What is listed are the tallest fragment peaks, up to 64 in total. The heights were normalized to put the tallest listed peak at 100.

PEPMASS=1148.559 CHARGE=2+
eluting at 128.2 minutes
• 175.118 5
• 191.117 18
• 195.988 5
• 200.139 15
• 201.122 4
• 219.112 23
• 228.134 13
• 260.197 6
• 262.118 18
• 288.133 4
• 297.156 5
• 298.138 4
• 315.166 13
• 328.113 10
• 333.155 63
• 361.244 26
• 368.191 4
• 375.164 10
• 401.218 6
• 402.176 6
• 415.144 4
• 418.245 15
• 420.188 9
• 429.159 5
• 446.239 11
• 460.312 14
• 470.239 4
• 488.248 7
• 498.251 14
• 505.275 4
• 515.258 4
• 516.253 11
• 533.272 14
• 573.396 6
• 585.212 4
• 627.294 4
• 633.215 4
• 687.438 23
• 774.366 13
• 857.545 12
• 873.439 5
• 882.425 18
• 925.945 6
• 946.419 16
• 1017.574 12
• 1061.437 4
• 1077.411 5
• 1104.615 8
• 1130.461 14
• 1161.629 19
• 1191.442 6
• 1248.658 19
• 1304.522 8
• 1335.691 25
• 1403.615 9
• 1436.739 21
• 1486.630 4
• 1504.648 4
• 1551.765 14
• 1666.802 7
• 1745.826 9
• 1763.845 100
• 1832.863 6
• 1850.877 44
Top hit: AFNISPN(deam)DTSSGSC(cam)GINLVTLK (0.99)
Modified residues: deamidation on N7 and carbamidomethylation on C14 | Formula: C97H158N26O36S | Calculated mass: 2295.1053 Da | Source protein: Lysosome-associated membrane glycoprotein 1 (Lamp1, P11438)
Fragment assignments: 260.197 [y2]; 361.244 [y3]; 460.312 [y4]; 573.396 [y5]; 687.438 [y6]; 857.545 [y8]; 1017.574 [y9]; 1104.615 [y10]; 1161.629 [y11]; 1248.658 [y12]; 1335.691 [y13]; 1436.739 [y14]; 1551.765 [y15]; 1666.802 [y16]; 1763.845 [y17]; 882.425 [y17++]; 1850.877 [y18]; 925.945 [y18++]; 219.112 [b2]; 333.155 [b3]; 446.239 [b4]; 533.272 [b5]; 1745.826 [y17-H2O]; 1832.863 [y18-H2O]; 515.258 [b5-H2O]; 191.117 [a2]; 418.245 [a4]; 505.275 [a5]; 200.139 [internal-NI-CO]; 201.122 [internal-IS]; 228.134 [internal-NI]; 262.118 [internal-FN]; 297.156 [internal-NIS-H2O]; 315.166 [internal-NIS]; 328.113 [internal-PN(deam)D]; 415.144 [internal-SPN(deam)D]; 429.159 [internal-PN(deam)DT]

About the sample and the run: The material is from Mus musculus. Conditions of this sample: genotype: wild type. The peptides result from digestion with trypsin. Instrument: Q Exactive Plus, HCD.